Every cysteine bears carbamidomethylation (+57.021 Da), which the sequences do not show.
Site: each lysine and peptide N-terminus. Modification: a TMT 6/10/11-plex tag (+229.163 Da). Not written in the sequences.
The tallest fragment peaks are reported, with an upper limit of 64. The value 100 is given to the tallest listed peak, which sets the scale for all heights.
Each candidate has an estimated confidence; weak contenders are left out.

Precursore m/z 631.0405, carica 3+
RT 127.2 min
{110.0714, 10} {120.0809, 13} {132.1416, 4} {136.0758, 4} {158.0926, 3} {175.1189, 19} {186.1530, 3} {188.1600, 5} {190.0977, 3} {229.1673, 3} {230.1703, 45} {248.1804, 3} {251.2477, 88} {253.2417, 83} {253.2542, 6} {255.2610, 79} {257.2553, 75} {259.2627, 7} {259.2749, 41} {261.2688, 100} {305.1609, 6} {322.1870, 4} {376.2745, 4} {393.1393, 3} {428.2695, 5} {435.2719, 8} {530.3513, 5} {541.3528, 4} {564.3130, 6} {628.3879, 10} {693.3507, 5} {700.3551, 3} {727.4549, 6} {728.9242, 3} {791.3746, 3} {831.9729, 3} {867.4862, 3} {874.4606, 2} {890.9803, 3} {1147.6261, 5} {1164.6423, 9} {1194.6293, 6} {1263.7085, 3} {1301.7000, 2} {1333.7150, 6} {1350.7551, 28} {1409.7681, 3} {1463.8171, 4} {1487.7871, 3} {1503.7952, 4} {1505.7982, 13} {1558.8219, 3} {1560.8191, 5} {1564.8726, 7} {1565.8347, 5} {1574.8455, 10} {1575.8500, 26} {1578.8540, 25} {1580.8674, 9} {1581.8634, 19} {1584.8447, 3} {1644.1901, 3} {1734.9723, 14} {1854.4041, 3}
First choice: PTISVNKEELFR (prob. 0.99)
Mass error: +0.9 ppm
Share of listed intensity explained: 22%
Bonds covered: 10 of 11
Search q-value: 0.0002
Taxon: Mytilus galloprovincialis
Measured neutral mass: 1890.100 Da
Order not fixed by the main ion series: N6-K7
Peak labels: 120.0809 [immonium F], 158.0926 [y(1)-NH3], 175.1189 [y(1)], 230.1703 [whole tag], 305.1609 [y(2)-NH3], 322.1870 [y(2)], 428.2695 [b(2)], 435.2719 [y(3)], 541.3528 [b(3)], 564.3130 [y(4)], 628.3879 [b(4)], 693.3507 [y(5)], 727.4549 [b(5)], 728.9242 [b(9)++], 1147.6261 [y(7)-NH3], 1164.6423 [y(7)], 1263.7085 [y(8)], 1333.7150 [y(9)-NH3], 1350.7551 [y(9)], 1564.8726 [y(11)]

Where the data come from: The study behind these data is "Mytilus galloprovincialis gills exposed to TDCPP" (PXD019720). Organism(s): Mytilus galloprovincialis. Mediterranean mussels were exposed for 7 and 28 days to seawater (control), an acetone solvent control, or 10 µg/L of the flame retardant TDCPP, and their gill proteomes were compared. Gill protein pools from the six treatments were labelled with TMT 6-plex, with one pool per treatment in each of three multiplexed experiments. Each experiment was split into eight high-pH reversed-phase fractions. Recorded for this sample: run type: fraction series; material: gills; mixed conditions: control, solvent control (acetone) and TDCPP 10 µg/L at 7 and 28 days; extract: high pH reversed-phase peptide fraction; fraction: fraction 7. Enzyme: trypsin. The mass spectrometer was LTQ Orbitrap Elite.